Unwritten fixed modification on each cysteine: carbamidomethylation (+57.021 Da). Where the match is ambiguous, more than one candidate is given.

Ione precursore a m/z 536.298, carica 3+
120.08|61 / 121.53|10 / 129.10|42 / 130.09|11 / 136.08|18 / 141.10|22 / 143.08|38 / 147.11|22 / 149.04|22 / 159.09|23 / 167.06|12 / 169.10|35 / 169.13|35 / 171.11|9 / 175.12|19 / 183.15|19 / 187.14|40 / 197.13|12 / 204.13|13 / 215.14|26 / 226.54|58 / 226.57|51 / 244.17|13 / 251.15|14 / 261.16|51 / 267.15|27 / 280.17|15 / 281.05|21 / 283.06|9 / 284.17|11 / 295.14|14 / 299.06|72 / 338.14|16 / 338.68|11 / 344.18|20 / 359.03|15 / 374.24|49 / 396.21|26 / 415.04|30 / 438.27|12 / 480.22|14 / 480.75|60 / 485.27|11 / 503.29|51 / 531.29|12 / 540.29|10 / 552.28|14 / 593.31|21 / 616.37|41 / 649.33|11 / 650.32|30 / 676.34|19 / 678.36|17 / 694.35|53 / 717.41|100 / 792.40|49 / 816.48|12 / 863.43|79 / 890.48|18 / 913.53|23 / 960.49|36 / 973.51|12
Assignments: y1 +K (147.11), y2 +G (204.13), y3 +G (261.16), y4 +L (374.24), y5 +E (503.29), y6 +L (616.37), y7 +T (717.41), y8 +V (816.48), y9 +P (913.53), b2 +AA (143.08), b5 +AEH (480.22), b6 +L (593.31), b7 +T (694.35), b8 2+ +P (396.21), b9 +V (890.48), y1-H2O (129.10), y1-NH3 (130.09), y5-H2O (485.27), b7-H2O (676.34), b7-H2O 2+ (338.68), b10-H2O (973.51), int AEH (338.14), int TLE (344.18)
Peptide call: AAAEHLTPVTLELGGK (0.99)
Monoisotopic mass: 1605.8726 Da; Matched intensity: 39%; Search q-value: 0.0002; Measured neutral mass: 1605.872 Da

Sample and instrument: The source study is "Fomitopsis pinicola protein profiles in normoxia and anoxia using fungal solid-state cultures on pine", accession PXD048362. Organism of origin: Fomitopsis pinicola. Digestion of the proteins employed trypsin. Analysis was carried out on Orbitrap Exploris 480.